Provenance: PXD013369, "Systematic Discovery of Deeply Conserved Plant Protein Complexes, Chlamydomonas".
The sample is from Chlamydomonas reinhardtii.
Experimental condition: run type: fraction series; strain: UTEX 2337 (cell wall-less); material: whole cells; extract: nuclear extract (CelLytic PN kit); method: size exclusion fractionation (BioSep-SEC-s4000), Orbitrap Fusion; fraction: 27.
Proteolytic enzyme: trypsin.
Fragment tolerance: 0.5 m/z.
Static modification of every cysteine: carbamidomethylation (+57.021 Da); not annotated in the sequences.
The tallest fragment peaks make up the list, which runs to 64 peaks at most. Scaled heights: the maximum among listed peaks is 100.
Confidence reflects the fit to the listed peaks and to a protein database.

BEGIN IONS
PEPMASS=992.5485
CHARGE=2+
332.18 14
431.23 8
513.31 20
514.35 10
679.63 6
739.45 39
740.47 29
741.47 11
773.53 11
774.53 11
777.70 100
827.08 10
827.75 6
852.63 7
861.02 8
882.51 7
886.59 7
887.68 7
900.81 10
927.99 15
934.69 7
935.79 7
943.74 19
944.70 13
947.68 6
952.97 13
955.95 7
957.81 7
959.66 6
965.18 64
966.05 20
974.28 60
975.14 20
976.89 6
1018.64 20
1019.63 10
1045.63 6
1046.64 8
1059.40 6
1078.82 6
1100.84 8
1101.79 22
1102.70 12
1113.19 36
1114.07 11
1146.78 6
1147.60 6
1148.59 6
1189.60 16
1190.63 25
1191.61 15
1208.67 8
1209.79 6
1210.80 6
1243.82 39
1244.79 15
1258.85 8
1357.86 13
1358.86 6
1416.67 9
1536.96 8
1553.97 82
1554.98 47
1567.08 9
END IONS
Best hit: (+42.01)-AAFVPVNPKPFLQDLTGK [confident]
Mods: acetylation on the N-terminus; Precursor error: -0.3 ppm; Share of listed intensity explained: 41%; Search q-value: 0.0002; Organism: Chlamydomonas reinhardtii; Stretches of unproven order: A1-A2, P5-V6, P10-F11, L12-K18
Peak annotations:
332.18  b3
431.23  b4
679.63  y12++
741.47  b7
774.53  y7
777.70  y14++
827.08  y15++
900.81  y16++
1018.64  y9
1019.63  y9 13C
1045.63  b10-H2O
1046.64  b10-NH3
1146.78  y10
1210.80  b11
1243.82  y11
1244.79  y11 13C
1357.86  y12
1358.86  y12 13C
1536.96  y14-NH3
1553.97  y14
1554.98  y14 13C